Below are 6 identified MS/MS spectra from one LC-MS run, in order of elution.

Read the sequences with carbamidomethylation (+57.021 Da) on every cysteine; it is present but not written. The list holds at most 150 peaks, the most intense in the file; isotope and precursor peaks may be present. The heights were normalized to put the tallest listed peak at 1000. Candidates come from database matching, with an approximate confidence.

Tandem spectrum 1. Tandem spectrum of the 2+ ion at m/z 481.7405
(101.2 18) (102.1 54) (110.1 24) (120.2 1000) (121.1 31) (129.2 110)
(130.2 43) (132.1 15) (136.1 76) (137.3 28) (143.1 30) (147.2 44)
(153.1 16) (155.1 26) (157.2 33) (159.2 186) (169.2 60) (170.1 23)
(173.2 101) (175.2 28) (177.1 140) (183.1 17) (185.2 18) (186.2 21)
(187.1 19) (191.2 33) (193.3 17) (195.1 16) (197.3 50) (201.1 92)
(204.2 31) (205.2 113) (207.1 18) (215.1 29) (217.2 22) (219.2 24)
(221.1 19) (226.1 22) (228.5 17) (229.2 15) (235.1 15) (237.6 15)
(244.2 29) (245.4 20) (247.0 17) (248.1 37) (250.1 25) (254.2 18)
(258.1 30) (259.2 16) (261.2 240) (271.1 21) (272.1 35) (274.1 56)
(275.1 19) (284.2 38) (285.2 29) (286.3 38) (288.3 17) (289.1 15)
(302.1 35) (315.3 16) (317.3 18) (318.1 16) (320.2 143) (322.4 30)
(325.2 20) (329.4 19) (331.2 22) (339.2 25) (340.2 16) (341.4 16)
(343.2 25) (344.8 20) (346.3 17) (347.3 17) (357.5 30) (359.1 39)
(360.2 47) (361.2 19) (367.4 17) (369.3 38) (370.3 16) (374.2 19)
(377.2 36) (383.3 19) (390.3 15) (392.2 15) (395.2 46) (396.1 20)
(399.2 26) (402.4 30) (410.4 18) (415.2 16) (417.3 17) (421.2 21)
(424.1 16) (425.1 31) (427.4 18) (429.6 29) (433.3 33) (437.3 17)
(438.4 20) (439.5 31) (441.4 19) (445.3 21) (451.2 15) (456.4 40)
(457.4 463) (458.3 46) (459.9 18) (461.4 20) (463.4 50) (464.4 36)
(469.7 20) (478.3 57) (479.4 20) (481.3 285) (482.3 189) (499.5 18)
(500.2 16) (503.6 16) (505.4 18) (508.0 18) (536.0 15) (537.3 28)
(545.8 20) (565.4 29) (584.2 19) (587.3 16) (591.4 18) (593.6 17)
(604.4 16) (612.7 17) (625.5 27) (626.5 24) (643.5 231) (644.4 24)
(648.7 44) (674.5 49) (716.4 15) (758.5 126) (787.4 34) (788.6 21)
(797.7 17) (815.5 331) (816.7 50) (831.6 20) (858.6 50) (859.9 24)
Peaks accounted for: 147.2: y1 +K | 204.2: y2 +G | 261.2: y3 +G | 360.2: y4 +V | 457.4: y5 +P | 643.5: y6 +W | 758.5: y7 +D | 815.5: y8 +G | 205.2: b2 +FG | 320.2: b3 +D | 129.2: y1-H2O | 186.2: y2-H2O | 244.2: y3-NH3 | 177.1: a2 | 159.2: immonium W | 458.3: y5 M+1 | 644.4: y6 M+1
Peptide: FGDWPVGGK [0.99]
Bonds covered: 8 of 8 | Protein: peptidoglycan glycosyltransferase (DR_1417, Q9RUG9)

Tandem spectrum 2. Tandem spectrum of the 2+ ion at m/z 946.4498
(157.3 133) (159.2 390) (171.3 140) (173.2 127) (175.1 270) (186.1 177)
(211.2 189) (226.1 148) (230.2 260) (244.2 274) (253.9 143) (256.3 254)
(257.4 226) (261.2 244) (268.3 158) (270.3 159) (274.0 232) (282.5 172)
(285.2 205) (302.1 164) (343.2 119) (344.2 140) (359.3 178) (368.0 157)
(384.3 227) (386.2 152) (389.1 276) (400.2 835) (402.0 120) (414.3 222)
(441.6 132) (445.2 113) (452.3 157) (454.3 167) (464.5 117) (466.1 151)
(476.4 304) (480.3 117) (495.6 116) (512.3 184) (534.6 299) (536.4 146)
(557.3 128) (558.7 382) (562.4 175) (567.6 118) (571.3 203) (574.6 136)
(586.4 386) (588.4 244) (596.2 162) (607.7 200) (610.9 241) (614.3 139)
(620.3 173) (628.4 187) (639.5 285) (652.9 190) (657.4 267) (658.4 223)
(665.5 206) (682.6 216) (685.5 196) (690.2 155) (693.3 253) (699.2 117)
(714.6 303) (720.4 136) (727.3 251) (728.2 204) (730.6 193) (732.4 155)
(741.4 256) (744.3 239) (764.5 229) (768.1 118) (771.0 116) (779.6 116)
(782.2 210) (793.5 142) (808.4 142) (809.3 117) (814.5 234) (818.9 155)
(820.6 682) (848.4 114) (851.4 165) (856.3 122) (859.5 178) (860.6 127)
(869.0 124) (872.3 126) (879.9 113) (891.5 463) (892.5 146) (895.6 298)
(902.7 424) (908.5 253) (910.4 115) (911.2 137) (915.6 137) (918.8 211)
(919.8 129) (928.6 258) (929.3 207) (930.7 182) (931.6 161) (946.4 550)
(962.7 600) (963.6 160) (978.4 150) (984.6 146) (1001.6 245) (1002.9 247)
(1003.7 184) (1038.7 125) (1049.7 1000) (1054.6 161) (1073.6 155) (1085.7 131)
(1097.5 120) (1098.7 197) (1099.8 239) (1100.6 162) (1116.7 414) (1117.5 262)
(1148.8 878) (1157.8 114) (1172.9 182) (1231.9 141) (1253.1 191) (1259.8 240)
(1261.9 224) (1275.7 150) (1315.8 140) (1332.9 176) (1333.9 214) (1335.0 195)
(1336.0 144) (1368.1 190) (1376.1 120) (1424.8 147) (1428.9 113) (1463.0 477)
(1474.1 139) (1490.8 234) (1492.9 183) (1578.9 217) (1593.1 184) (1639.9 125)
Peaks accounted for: 175.1: y1 +R | 400.2: y3 +PQ | 586.4: y5 +GE | 657.4: y6 +A | 820.6: y7 +Y | 891.5: y8 +A | 962.7: y9 +A | 1049.7: y10 +S | 1148.8: y11 +V | 1261.9: y12 +L | 1463.0: y14 +SN | 911.2: y17²⁺ +GWD | 744.3: b7 | 930.7: b9 +VS | 1001.6: b10 +A | 1492.9: b15 | 285.2: y2-H2O | 614.3: b6-NH3 | 727.3: b7-NH3 | 984.6: b10-NH3 | 1054.6: b11-H2O | 159.2: immonium W | 892.5: y8 M+1 | 963.6: y9 M+1
Peptide: AGWDSNLVSAAYAGEPQR [0.99]
Bonds covered: 12 of 17 | Protein: Coenzyme Q-binding protein COQ10 START domain-containing protein (DR_1590, Q9RU06)

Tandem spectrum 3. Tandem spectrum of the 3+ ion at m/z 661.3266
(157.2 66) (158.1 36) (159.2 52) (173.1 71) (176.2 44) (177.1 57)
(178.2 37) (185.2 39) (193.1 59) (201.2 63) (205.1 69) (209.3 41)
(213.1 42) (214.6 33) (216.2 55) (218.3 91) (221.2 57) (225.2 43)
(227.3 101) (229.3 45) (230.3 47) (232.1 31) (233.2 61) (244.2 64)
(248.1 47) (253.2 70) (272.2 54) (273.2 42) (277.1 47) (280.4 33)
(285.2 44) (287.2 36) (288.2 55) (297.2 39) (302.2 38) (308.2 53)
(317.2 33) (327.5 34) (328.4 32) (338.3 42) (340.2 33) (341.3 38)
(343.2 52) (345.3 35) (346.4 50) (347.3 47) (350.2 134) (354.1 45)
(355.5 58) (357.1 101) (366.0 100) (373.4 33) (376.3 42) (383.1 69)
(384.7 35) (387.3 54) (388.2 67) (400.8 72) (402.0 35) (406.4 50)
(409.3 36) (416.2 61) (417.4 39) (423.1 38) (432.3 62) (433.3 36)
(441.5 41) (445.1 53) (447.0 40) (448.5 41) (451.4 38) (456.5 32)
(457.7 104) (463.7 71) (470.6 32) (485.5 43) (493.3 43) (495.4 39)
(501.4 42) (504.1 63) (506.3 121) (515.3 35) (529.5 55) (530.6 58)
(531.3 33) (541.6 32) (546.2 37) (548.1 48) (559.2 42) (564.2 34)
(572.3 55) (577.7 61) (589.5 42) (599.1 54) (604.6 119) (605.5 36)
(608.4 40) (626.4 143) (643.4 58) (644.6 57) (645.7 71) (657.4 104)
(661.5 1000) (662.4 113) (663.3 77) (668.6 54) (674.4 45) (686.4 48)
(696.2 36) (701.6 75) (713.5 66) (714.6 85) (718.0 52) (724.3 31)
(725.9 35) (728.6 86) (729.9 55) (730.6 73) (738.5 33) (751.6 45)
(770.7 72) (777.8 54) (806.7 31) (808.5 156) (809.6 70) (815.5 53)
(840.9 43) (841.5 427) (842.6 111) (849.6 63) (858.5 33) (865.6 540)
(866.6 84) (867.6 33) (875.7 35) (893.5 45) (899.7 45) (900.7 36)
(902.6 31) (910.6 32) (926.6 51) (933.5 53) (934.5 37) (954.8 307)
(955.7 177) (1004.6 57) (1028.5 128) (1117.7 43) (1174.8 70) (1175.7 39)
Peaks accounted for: 218.3: y2 +AK | 347.3: y3 +E | 808.5: y8 | 865.6: y9 +G | 1028.5: y10 +Y | 899.7: y16²⁺ | 185.2: b2 +AI | 713.5: b6 | 841.5: b7 +Q | 954.8: b8 +L | 1117.7: b9 +Y | 1174.8: b10 +G | 926.6: a8 | 809.6: y8 M+1 | 842.6: b7 M+1 | 866.6: y9 M+1 | 955.7: b8 M+1 | 1175.7: b10 M+1
Peptide: AIYHLDQLYGFGGEAEAK [0.99]
Bonds covered: 8 of 17 | Protein: Uncharacterized protein (DR_1116, Q9RVB3)

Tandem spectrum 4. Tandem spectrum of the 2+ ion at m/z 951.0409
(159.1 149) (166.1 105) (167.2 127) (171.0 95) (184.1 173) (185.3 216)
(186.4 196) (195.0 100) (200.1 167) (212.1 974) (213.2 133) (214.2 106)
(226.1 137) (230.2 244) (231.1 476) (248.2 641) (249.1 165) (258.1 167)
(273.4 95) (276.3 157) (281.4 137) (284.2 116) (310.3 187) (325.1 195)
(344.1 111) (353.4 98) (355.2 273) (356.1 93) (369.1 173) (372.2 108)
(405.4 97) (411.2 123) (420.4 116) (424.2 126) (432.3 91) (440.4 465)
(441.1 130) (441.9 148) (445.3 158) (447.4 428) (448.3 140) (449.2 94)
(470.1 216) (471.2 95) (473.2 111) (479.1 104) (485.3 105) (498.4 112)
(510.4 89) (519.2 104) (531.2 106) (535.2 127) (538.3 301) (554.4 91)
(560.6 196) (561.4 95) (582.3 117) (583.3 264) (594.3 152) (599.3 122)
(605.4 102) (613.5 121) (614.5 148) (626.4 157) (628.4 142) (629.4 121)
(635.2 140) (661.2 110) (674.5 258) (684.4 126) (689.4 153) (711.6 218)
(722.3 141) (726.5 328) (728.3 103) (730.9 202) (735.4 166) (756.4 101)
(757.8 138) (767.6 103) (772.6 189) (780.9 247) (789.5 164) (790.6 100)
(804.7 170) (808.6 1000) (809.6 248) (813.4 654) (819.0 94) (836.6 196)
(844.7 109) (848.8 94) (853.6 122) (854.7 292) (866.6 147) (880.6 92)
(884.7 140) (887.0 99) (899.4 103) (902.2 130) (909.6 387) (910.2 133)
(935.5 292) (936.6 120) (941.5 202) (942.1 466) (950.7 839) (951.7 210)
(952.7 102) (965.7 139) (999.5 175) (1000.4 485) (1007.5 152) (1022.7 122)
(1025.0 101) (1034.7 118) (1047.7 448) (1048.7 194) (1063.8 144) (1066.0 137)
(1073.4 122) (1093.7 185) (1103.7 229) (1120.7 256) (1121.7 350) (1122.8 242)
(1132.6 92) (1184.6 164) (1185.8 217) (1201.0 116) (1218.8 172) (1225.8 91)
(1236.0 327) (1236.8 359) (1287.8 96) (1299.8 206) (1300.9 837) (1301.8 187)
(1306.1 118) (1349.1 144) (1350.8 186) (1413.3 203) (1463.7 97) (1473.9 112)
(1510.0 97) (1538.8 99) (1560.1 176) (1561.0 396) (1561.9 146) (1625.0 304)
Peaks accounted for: 614.5: y6 | 711.6: y7 +P | 808.6: y8 +P | 440.4: y9²⁺ +A | 1047.7: y11 +PA | 213.2: b2 +VL | 284.2: b3 +A | 726.5: b7 | 1022.7: b10 +QPA | 1093.7: b11 +A | 1287.8: b13 +PP | 185.3: a2 | 942.1: prec-H2O²⁺ | 809.6: y8 M+1 | 1048.7: y11 M+1
Peptide: VLAALEEQPAAPPPLLSGK [0.98]
Bonds covered: 8 of 18 | Protein: A-adding tRNA nucleotidyltransferase (DR_1191, Q9RV39)

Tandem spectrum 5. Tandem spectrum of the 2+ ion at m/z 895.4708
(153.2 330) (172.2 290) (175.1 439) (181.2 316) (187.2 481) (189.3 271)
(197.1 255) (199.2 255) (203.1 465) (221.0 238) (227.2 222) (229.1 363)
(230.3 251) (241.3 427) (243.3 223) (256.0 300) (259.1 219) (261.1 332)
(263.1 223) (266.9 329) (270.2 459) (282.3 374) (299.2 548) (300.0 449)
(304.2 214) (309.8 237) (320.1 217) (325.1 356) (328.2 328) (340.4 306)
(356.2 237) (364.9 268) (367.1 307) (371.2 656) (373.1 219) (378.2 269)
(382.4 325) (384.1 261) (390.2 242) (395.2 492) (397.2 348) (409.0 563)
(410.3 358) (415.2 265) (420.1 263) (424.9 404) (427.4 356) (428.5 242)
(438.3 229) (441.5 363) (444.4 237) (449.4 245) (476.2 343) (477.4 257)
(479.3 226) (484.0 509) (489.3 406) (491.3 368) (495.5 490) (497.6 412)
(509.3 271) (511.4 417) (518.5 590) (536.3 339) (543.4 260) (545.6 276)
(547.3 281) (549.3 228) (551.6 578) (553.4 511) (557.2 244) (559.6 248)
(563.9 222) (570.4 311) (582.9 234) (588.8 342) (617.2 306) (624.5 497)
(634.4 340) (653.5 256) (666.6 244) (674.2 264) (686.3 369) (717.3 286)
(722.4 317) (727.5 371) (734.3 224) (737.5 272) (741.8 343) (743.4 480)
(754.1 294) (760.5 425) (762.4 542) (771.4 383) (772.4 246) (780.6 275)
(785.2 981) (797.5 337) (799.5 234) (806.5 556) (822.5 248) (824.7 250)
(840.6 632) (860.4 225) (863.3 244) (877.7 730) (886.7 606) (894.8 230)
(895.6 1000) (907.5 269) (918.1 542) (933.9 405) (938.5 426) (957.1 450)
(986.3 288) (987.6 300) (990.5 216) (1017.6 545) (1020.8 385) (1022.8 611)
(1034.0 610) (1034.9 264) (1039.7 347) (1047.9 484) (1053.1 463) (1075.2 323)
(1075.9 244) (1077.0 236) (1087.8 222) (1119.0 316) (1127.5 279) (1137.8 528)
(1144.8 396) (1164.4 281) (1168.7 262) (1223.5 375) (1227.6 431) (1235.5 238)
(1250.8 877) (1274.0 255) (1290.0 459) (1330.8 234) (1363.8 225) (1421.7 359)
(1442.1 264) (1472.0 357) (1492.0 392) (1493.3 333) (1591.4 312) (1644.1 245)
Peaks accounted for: 722.4: y6 | 1022.8: y9 +AQT | 1137.8: y10 +D | 1250.8: y11 +L | 1363.8: y12 +I | 1492.0: y14 +AG | 299.2: b3 +QAV | 427.4: b5 +AG | 653.5: b7 +IL | 243.3: y2-NH3 | 172.2: a2 | 822.5: b9-NH3 or y16-H2O²⁺ | 1644.1: b16 or y16-H2O | 886.7: prec-H2O²⁺
Peptide: QAVAGILDAQTFEDALK [0.90]
Bonds covered: 6 of 16 | Protein: McrB-related protein (DR_B0143, Q9RZI5)

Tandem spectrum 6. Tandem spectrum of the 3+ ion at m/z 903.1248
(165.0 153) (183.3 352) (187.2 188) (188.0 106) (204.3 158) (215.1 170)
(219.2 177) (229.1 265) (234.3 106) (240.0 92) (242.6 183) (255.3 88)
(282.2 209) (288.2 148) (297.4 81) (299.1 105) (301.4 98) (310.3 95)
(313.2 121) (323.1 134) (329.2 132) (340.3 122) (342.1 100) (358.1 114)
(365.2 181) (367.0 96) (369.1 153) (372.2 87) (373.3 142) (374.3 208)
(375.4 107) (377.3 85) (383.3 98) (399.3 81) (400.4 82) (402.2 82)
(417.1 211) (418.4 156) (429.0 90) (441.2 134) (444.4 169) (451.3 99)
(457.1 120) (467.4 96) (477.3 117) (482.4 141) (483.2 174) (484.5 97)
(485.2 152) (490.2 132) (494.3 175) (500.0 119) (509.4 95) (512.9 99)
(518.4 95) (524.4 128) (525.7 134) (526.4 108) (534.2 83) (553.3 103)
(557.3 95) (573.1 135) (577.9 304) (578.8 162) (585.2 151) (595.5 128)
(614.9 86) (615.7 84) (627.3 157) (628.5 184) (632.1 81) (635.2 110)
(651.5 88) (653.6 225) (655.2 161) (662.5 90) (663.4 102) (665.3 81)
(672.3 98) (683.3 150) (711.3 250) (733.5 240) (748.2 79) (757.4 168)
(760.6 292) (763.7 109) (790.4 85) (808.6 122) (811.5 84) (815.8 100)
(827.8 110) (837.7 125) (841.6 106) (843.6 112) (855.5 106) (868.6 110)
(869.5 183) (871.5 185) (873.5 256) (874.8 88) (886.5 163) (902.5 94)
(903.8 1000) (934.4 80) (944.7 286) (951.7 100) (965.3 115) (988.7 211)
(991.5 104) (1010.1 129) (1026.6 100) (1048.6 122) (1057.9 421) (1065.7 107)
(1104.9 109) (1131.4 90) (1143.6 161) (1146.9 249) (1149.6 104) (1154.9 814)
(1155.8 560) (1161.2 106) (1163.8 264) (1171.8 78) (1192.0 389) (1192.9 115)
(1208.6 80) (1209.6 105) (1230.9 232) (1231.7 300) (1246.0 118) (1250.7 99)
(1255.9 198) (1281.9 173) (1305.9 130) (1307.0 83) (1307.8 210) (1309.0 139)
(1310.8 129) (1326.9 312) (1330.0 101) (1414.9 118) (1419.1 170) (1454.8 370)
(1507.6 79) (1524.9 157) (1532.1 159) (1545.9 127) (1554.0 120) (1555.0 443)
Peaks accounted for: 204.3: y2 +GK | 760.6: y7 | 873.5: y8 +L | 944.7: y9 +A | 1057.9: y10 +L | 1154.9: y11 +P | 1163.8: b10 | 1326.9: b11 +Y | 1454.8: b12 +Q | 1554.0: b13 +V | 484.5: y5-H2O | 1155.8: y11 M+1
Peptide: VFSSYDVEHVYQVPLALEEQGLGK [0.99]
Bonds covered: 9 of 23 | Protein: CTP synthase (pyrG, Q9RU23)

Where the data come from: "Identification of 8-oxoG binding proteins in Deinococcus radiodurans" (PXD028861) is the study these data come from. organism=Deinococcus radiodurans R1 = ATCC 13939 = DSM 20539. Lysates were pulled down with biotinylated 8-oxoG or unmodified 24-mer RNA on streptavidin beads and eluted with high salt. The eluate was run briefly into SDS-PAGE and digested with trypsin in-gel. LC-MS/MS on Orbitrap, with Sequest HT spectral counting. Conditions of this sample: strain: R1 (ATCC 13939); material: whole-cell lysate; genotype: wild type; treatment: 8-oxoG-modified RNA bait; medium: TGY; time: harvested at OD600 0.8; extract: RNA affinity pull-down eluate. The enzyme used for digestion was trypsin. Acquired with HCD fragmentation. Fragment masses are of low resolution, good to about 0.5 m/z.